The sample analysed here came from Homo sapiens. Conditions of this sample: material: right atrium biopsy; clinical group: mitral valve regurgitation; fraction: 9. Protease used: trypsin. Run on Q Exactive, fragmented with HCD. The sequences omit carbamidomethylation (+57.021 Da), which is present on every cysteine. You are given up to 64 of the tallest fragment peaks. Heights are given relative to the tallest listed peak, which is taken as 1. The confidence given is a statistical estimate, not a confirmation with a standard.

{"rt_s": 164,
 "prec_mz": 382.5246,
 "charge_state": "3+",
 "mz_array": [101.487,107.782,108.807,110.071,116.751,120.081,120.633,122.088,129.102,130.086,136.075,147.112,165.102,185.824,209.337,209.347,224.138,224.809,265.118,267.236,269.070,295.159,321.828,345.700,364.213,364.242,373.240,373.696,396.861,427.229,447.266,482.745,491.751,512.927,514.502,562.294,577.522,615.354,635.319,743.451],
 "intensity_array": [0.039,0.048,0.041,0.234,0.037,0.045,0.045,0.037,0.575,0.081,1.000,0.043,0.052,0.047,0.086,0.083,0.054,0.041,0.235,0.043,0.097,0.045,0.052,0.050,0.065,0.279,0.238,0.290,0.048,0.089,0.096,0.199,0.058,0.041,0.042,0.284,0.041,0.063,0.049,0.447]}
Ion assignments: 147.112 y(1) +K, 447.266 y(4) +GSR, 224.138 y(4)^2, 562.294 y(5) +D, 345.700 y(6)^2 +K, 427.229 y(7)^2 +Y, 491.751 y(8)^2 +E, 129.102 y(1)-H2O, 130.086 y(1)-NH3, 482.745 y(8)-H2O^2, 265.118 a(2), 136.075 Imm-Y
Candidates, best first:
* YEYKDGSRK: 0.99
Chemical formula: C50H76N14O17 | Monoisotopic mass: 1144.5513 Da | Precursor error: +0.6 ppm | Share of listed intensity explained: 51% | Taxon: Homo sapiens | Neutral mass: 1144.552 Da | Order taken from the database: G6-R8